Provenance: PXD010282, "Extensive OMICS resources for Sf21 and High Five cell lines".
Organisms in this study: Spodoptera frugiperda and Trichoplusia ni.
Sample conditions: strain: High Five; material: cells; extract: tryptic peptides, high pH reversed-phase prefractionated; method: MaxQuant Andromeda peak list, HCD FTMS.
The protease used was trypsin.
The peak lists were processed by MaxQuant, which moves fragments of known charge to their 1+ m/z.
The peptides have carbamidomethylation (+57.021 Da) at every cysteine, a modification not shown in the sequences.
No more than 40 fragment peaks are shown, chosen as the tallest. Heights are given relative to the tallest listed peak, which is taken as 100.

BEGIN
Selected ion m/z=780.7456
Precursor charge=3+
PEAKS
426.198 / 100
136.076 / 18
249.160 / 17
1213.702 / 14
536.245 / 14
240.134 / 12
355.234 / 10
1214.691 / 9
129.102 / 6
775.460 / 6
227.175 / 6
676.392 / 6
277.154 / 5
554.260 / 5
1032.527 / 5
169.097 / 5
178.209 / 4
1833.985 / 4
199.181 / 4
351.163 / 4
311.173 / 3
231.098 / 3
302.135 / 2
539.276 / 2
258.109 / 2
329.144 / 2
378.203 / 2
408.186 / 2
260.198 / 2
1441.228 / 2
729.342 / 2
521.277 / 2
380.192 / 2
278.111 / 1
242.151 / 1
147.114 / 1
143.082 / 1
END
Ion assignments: 129.102 [y1-H2O+]; 136.076 [imm. Y]; 147.114 [y1+]; 249.160 [a2+]; 260.198 [y2+]; 277.154 [b2+]; 302.135 [int TEA]; 378.203 [b3+]; 676.392 [y6+]; 775.460 [y7+]; 1032.527 [y18++]; 1213.702 [y11+]; 1833.985 [y16+]
Proposed peptides: {"YLTEAYEEKPDLIVTVSELK": 0.90}
Calculated mass: 2339.2148 Da
Precursor error: +0.1 ppm
Matched intensity: 31%
Bonds covered: 8 of 19
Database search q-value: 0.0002
Protein: alpha-1,2-Mannosidase (LOC113495555, A0A7E5VP90)
Residues the ladder does not order: Y1-L2, A5-K9, P10-I13, T15-E18